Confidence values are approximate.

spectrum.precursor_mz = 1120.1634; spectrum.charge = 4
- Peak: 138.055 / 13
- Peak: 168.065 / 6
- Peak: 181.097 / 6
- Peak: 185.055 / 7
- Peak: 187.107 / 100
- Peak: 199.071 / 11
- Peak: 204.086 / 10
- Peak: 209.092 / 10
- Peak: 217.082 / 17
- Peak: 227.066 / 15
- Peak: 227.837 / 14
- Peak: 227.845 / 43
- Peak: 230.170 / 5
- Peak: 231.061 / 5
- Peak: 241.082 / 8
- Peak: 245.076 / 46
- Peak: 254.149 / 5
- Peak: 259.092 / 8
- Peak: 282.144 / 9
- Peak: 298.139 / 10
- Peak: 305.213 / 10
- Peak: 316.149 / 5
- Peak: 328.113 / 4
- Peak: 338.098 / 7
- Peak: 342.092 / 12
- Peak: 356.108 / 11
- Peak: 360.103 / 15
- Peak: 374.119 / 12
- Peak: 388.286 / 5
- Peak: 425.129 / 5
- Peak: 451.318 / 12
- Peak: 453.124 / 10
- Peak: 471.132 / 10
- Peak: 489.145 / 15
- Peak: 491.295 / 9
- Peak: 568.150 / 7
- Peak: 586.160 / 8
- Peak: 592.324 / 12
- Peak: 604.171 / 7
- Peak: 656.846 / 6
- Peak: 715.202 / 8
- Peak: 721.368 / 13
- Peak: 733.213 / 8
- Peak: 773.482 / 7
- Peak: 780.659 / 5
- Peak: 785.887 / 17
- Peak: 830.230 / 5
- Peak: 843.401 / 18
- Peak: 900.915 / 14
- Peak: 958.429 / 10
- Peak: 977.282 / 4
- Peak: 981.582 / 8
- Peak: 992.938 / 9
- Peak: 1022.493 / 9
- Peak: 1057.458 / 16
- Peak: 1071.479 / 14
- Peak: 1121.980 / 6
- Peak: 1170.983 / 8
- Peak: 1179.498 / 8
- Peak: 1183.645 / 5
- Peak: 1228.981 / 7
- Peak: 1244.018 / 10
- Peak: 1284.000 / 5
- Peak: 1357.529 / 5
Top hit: [+304.2071]-K[+304.2071]EDSDEEEDDDS[+79.9663]EEDEEDDEDEDEDEDEIEPA 0.99
PTMs: a TMTpro tag on the N-terminus, a TMTpro tag on K1 and phosphorylation on S12 | Formula: C160[13C]14H256N35[15N]4O96P | Bond coverage: 11 of 31 | Protein: Nucleolin (NCL, P19338) | Neutral mass: 4476.624 Da | Termini: one end was not made by the enzyme
Fragment ions: 187.107 [y2]; 298.139 [y3-18]; 305.213 [cleaved tag]; 316.149 [y3]; 342.092 [internal-EDD-18]; 356.108 [internal-DEE-18]; 360.103 [internal-EDD]; 374.119 [internal-DEE]; 489.145 [internal-EEDD]; 491.295 [b3^2+]; 592.324 [b5^2+]; 656.846 [b6^2+]; 721.368 [b7^2+]; 785.887 [b8^2+]; 843.401 [b9^2+]; 900.915 [b10^2+]; 958.429 [b11^2+]; 981.582 [b3]; 992.938 [b12-98^2+]; 1057.458 [b13-98^2+]; 1121.980 [b14-98^2+]; 1179.498 [b15-98^2+]; 1183.645 [b5]; 1244.018 [b16-98^2+]; 1284.000 [b16-18^2+]; 1357.529 [b17^2+]

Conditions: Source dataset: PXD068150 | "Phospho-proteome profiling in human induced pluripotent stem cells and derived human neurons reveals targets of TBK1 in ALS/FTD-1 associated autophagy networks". Sample from Homo sapiens. Experimental condition: method: TMTpro 18-plex, Orbitrap HCD MS2. The proteins underwent trypsin digestion. MS2 fragmentation method: HCD.